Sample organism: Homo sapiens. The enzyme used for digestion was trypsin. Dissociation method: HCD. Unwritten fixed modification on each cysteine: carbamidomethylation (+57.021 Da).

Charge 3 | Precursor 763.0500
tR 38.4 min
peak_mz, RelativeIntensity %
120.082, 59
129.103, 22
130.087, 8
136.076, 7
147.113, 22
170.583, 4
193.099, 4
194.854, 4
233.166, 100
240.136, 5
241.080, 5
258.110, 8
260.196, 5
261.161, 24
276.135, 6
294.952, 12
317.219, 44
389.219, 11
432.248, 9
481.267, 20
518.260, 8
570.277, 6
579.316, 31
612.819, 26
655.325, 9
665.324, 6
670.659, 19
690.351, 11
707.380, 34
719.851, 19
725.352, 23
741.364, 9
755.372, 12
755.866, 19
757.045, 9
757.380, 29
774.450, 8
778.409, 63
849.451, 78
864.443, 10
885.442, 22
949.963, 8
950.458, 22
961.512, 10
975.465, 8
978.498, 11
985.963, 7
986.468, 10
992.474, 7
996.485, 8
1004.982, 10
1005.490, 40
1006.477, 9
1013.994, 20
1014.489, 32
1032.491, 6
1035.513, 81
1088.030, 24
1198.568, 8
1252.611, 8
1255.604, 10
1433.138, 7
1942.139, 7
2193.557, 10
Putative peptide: LFQEKKEEGYGEAAQFDGLK (0.99)
Monoisotopic mass: 2286.1168 Da
Share of listed intensity explained: 78%
Backbone bonds with an ion: 17 of 19
Species: Homo sapiens
Observed mass: 2286.128 Da
Order not shown by the fragments: none
Assignments:
imm(F) 120.08
y1-H2O 129.10
y1-NH3 130.09
imm(Y) 136.08
y1 147.11
a2 233.17
int. QE 258.11
y2 260.20
b2 261.16
int. FQ 276.14
y3 317.22
b3 389.22
y4 432.25
b4 518.26
y5 579.32
b11++ 655.33
y6-NH3 690.35
y6 707.38
b12++ 719.85
y19+++ 725.35
b13++ 755.37
precursor-H2O+++ 757.05
precursor-NH3+++ 757.38
b6 774.45
y7 778.41
y8 849.45
y16++ 885.44
y17++ 949.96
y9 978.50
b17++ 985.96
b17++ iso1 986.47
y18-H2O++ 1004.98
y18-NH3++ 1005.49
y18++ 1013.99
y18++ iso1 1014.49
y10 1035.51
y11 1198.57
b10 1252.61
y12 1255.60